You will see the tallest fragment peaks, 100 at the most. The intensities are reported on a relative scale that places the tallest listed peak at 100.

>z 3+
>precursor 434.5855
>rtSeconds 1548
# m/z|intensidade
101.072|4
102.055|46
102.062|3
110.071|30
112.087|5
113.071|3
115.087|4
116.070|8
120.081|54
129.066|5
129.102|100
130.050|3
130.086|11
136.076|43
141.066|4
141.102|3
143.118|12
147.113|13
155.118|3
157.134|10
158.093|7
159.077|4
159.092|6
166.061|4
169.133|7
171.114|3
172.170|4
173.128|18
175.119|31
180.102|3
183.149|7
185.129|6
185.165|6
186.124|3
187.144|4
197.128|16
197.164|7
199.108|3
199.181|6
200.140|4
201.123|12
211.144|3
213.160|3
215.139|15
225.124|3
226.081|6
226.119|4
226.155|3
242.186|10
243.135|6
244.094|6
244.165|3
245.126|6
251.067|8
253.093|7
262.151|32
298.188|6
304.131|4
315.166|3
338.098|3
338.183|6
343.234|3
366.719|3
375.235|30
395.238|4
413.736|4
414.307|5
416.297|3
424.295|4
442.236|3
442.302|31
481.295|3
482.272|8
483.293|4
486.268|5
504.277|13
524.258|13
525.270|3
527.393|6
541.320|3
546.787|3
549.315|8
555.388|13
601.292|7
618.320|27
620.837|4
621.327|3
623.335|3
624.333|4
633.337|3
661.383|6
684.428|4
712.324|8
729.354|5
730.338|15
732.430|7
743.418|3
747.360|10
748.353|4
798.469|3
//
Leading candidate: KLTVIENELSR
Confidence in the match: very strong
Modifications: none | Formula: C56H100N16O19 | Backbone bonds with an ion: 9 of 10 | Stretches of unproven order: K1-L2
Peak assignments: {"imm E": 102.055, "y2": 262.151, "b4": 442.302, "y1": 175.119, "y3": 375.235, "y5": 618.320, "y6-NH3": 730.338, "b5": 555.388, "y4": 504.277, "b2": 242.186, "y6": 747.360, "y5-NH3": 601.292, "y1-NH3": 158.093, "a5": 527.393, "y2-NH3": 245.126, "a4": 414.307, "y4-H2O": 486.268, "y6-H2O": 729.354, "imm R-NH3": 112.087, "b4-H2O": 424.295, "b6": 684.428, "b3": 343.234, "b7": 798.469}

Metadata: This one is from Pocillopora acuta. Experimental condition: material: whole larvae (pool of 10); time: planula larva. The peptides result from digestion with trypsin. MS2 spectra: HCD, acquired on Q Exactive HF.